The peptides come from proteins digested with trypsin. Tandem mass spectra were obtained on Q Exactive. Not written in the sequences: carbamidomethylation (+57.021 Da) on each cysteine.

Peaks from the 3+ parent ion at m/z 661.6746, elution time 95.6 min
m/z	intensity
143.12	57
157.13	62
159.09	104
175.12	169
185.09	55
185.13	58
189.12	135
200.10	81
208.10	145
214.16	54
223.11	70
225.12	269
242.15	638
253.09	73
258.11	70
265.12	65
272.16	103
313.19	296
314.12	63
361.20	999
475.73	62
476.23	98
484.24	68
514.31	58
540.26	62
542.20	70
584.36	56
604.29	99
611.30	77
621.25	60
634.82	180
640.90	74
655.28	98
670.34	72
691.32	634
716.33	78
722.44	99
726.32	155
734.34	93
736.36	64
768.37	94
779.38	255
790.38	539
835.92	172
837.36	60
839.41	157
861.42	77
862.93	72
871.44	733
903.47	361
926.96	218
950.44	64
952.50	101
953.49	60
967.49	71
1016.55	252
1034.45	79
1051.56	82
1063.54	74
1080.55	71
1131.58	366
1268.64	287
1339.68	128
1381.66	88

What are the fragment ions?
  361.20 y2
  871.44 y15^2
  242.15 b2
  691.32 y5
  790.38 y6
  1131.58 y9
  903.47 y7
  313.19 b3
  1268.64 y10
  225.12 b2-NH3
  779.38 y13^2
  1016.55 y8
  926.96 y16-NH3^2
  634.82 y10^2
  835.92 y14^2
  175.12 y1
  1339.68 y11
  159.09 immonium W
  272.16 int(ALS)
  604.29 y4
  476.23 y3
  200.10 int(QA)
  253.09 int(HD)
  670.34 y11^2
  862.93 y15-NH3^2
  1080.55 b10
  484.24 b9^2
  950.44 b9-NH3
  157.13 int(AL-CO)
  185.13 int(AL)
  214.16 a2

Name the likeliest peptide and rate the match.
LQALSMAHDLLVSQDWR [very strong, 99%]

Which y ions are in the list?
y1, y2, y3, y4, y5, y6, y7, y8, y9, y10, y11, y13, y14 and y15.

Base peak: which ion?
The m/z 361.20 peak is y2, meaning the last 2 residues (WR), charge 1+.

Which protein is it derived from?
Blue-light-activated histidine kinase (LMG27198_11640, A0A9W6GS98, Methylocystis echinoides), residues 220 to 236 (not unique: other genes encoding it, 2).

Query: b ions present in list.
b2, b3, b9 and b10.